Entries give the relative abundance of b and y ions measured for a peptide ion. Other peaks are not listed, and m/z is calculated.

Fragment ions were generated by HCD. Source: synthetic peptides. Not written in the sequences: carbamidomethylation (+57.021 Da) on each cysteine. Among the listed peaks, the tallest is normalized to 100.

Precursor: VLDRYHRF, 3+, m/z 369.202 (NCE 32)
mz=166.0863 int=15 y1
mz=322.1874 int=10 y2
mz=389.7090 int=42 y5^2+
mz=447.2225 int=36 y6^2+
mz=459.2463 int=11 y3
mz=503.7645 int=100 y7^2+
mz=622.3096 int=18 y4

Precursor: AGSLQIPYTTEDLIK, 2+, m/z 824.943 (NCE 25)
mz=147.1128 int=2 y1
mz=216.0979 int=3 b3
mz=329.1819 int=7 b4
mz=457.2405 int=13 b5
mz=540.2846 int=2 y9^2+
mz=570.3246 int=26 b6
mz=718.3981 int=2 y6
mz=819.4458 int=3 y7
mz=982.5092 int=2 y8
mz=1079.5619 int=100 y9
mz=1192.6460 int=16 y10
mz=1320.7046 int=6 y11

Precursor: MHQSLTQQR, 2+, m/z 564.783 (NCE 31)
mz=175.1190 int=4 y1
mz=269.1067 int=100 b2
mz=303.1775 int=3 y2
mz=397.1653 int=19 b3
mz=430.7329 int=1 y7^2+
mz=431.2361 int=4 y3
mz=484.1973 int=3 b4
mz=499.2623 int=51 y8^2+
mz=532.2838 int=14 y4
mz=597.2814 int=1 b5
mz=645.3679 int=10 y5
mz=732.3999 int=52 y6
mz=860.4584 int=88 y7
mz=997.5174 int=4 y8